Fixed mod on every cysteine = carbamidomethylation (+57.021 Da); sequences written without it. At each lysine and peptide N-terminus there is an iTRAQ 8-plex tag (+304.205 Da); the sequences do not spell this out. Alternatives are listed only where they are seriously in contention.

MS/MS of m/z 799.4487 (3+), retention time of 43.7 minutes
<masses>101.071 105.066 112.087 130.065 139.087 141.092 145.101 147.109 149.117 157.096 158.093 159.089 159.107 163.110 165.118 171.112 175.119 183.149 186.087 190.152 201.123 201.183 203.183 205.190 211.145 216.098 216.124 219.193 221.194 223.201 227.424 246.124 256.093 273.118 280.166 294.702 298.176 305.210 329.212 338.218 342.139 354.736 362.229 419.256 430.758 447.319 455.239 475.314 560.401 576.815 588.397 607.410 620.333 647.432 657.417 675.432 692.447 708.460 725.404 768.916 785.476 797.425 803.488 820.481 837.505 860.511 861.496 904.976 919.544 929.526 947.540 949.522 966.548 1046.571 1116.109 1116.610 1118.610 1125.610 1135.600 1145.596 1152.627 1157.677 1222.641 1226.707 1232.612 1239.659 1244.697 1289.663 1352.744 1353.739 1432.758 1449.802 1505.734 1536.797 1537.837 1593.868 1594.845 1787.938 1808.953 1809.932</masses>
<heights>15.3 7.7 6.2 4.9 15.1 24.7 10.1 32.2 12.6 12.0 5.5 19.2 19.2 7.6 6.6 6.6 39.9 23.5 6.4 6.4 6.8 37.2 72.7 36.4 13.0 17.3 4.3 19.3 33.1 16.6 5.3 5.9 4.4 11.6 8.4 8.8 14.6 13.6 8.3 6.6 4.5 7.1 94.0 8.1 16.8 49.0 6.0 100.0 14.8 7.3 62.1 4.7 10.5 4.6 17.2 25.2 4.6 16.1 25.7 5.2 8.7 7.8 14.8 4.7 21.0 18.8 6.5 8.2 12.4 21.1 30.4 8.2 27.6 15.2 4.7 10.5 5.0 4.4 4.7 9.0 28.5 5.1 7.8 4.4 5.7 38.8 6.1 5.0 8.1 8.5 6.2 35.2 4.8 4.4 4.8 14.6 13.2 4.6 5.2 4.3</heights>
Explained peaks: immonium Q = 101.071, immonium R-NH3 = 112.087, y1-NH3 = 158.093, immonium W = 159.089, y1 = 175.119, int PL-CO = 183.149, int QG = 186.087, int LS = 201.123, int PL = 211.145, int SQ = 216.098, int SQG = 273.118, int SPL-H2O = 280.166, int SPL = 298.176, intact tag = 305.210, y3 2+ = 354.736, b1 = 362.229, y4 2+ = 419.256, a2 = 447.319, b2 = 475.314, a3 = 560.401, y6 2+ = 576.815, b3 = 588.397, y2 = 607.410, y7 2+ = 620.333, a4 = 647.432, b4-H2O = 657.417, b4 = 675.432, y3 = 708.460, y9 2+ = 725.404, y10 2+ = 768.916, b5-H2O = 785.476, y11 2+ = 797.425, b5 = 803.488, y4-NH3 = 820.481, y4 = 837.505, b6 = 860.511, y13 2+ = 904.976, a7 = 919.544, b7-H2O = 929.526, b7 = 947.540, y5-NH3 = 949.522, y5 = 966.548, y6-NH3 = 1135.600, y6 = 1152.627, b9 = 1157.677, y7-NH3 = 1222.641, b10-H2O = 1226.707, y7 = 1239.659, b10 = 1244.697, y8 = 1352.744, y8 iso1 = 1353.739, y9-NH3 = 1432.758, y9 = 1449.802, y11 = 1593.868, y13 = 1808.953
Plausible peptides: {"GLLSQGSPLSWEETKR": "99%"}
Modified residues: only the fixed ones; Molecular formula: C92[13C]14H174N28[15N]2O32; Error: -3.3 ppm; Backbone bonds with an ion: 15 of 15; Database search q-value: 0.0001; Observed mass: 2395.324 Da; Residues the ladder does not order: none

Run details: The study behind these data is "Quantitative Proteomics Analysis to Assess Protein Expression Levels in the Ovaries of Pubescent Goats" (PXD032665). The sample comes from Capra hircus. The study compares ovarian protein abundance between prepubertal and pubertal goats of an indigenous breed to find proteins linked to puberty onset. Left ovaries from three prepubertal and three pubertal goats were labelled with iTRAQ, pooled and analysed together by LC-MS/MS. Experimental condition: strain: Anhui white goat; material: ovary; itraq mix: prepubertal and pubertal ovaries. Digestion of the proteins employed trypsin. Instrument: Q Exactive HF.